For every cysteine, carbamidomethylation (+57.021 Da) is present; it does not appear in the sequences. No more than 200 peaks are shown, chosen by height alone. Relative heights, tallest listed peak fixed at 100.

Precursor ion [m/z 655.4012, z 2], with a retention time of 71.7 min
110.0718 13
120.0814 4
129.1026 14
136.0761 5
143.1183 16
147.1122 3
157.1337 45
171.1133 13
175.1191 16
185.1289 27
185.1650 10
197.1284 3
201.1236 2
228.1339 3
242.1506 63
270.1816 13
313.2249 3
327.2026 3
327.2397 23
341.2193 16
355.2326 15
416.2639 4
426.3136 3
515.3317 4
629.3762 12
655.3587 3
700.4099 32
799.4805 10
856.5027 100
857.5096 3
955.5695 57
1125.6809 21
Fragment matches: 856.50 y8; 242.15 b3; 955.57 y9; 157.13 a2; 700.41 y6; 185.13 b2; 327.24 a4; 1125.68 y11; 143.12 int. IG-CO; 341.22 int. VQL; 175.12 y1; 355.23 b4; 270.18 int. GLV; 171.11 int. IG; 629.38 y5; 799.48 y7; 416.26 y3; 515.33 y4; 327.20 int. GLVG; 228.13 int. VQ; 857.51 y8 isotope
Sequence: AIGLVGVANVQLR, 99%
PTMs: none
Elemental formula: C58H104N18O16
Monoisotopic mass: 1308.7878 Da
Explained intensity: 89%
Bond coverage: 10 of 12
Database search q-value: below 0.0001
Precursor neutral mass: 1308.788 Da

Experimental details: The biological source of the sample is Microbacterium sp. Experimental condition: strain: HG3. Protein cleavage by trypsin. Acquisition instrument: Q Exactive HF.